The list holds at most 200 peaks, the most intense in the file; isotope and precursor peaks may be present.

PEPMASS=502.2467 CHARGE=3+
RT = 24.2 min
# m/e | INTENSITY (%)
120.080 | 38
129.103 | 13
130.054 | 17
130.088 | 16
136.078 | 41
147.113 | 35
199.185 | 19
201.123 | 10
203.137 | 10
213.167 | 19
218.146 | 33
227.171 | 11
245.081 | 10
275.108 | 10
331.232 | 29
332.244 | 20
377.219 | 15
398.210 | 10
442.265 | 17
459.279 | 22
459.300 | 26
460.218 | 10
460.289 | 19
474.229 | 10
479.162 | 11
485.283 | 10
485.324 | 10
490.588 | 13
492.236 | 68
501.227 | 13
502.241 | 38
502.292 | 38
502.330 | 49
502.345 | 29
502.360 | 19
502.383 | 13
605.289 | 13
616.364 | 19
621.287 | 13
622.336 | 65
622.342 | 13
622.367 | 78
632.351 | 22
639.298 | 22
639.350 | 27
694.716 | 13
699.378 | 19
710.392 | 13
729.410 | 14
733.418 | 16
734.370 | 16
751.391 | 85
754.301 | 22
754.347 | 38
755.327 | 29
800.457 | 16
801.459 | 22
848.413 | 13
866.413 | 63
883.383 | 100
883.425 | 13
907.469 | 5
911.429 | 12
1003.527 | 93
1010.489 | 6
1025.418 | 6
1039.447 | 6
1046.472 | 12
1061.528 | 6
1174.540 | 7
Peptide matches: {"KFTDFDEYQLAK": "99%"}
Modifications: none
Theoretical neutral mass: 1503.7246 Da
Precursor mass error: -4.2 ppm
Matched intensity: 50%
Bonds covered: 9 of 11
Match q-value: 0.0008
Precursor neutral mass: 1503.718 Da
Residues whose order the peaks leave open: K1-T3
Fragment matches: b7 (883.383); y6 (751.391); y5 (622.367); b4 (492.236); y7 (866.413); imm. Y (136.078); imm. F (120.080); b6 (754.347); p(3+) (502.241); y1 (147.113); y2 (218.146); y3 (331.232); y4 (459.300); b5 (639.298); y4-NH3 (442.265); y6-NH3 (734.370); y1-NH3 (130.088); b3 (377.219); y7-H2O (848.413); b5-H2O (621.287); y1-H2O (129.103); b8 (1046.472); y2-NH3 (201.123); int(DE) (245.081); b4-H2O (474.229); b9 (1174.540)

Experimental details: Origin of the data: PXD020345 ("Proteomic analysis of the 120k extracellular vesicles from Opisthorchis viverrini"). The sample derives from Opisthorchis viverrini. The study characterises the proteome of purified 120k extracellular vesicles secreted by adult Opisthorchis viverrini liver flukes. The vesicles were split by sequential extraction into surface peptides released by trypsin shaving, intravesicular cargo proteins and membrane proteins. Cargo and membrane proteins were each run on a gel and cut into five slices. Vesicles from adult fluke culture medium purified by ultracentrifugation and an iodixanol gradient; trypsin shaving, sonication cargo release, Triton/SDS membrane solubilisation; in-gel digestion (5 slices); Eksigent nanoLC C18, TripleTOF 6600, positive mode, information-dependent acquisition. Conditions of this sample: material: 120k extracellular vesicles from adult worm excretory/secretory products; medium: RPMI 1640 with 1% glucose; extract: intravesicular cargo proteins (sonication release); fraction: gel slice 5. The protease used was trypsin. Tandem mass spectra were obtained on TripleTOF 6600.